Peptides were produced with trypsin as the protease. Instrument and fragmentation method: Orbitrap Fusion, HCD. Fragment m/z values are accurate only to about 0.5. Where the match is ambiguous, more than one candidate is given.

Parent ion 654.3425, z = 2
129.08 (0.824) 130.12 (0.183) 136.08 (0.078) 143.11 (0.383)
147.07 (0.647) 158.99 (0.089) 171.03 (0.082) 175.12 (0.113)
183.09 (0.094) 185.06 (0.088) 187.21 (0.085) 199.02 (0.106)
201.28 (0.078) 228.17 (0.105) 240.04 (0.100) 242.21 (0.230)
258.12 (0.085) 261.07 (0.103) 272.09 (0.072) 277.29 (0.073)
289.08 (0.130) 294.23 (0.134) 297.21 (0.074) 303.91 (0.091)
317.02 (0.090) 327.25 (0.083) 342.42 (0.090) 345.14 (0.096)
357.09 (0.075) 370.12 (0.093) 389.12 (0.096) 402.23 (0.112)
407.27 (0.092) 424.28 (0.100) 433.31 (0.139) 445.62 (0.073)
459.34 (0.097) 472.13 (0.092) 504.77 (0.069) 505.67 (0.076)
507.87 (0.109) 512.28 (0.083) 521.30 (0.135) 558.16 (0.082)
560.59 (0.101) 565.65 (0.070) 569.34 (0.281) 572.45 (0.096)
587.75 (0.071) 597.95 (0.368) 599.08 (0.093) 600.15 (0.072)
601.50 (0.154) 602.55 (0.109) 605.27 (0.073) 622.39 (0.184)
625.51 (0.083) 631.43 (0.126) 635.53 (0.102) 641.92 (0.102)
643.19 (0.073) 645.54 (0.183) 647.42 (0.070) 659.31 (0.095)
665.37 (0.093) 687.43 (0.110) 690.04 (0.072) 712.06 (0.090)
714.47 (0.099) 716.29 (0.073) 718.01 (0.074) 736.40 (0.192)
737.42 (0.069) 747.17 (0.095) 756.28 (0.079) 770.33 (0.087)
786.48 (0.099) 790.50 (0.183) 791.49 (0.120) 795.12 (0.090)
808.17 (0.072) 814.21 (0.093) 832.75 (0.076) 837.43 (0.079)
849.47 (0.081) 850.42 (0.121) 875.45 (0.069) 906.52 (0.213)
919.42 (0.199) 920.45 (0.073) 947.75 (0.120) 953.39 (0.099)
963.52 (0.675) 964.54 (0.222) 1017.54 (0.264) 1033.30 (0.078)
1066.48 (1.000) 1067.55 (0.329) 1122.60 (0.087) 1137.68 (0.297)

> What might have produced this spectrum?
GLC[Propionamide]GGLNTNLFK
Estimated confidence: 90%

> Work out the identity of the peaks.
129.08 y1-H2O+ | 143.11 a2+ | 147.07 y1+ | 171.03 b2+ | 277.29 y2-NH3+ | 294.23 y2+ | 327.25 b3-H2O+ | 345.14 b3+ | 402.23 b4+ | 407.27 y3+ | 459.34 b5+ | 521.30 y4+ | 569.34 y10++ | 605.27 y5-NH3+ | 622.39 y5+ | 645.54 precursor-H2O++ | 736.40 y6+ | 737.42 y6+ isotope | 770.33 b8-NH3+ | 849.47 y7+ | 906.52 y8+ | 963.52 y9+ | 964.54 y9+ isotope | 1137.68 y10+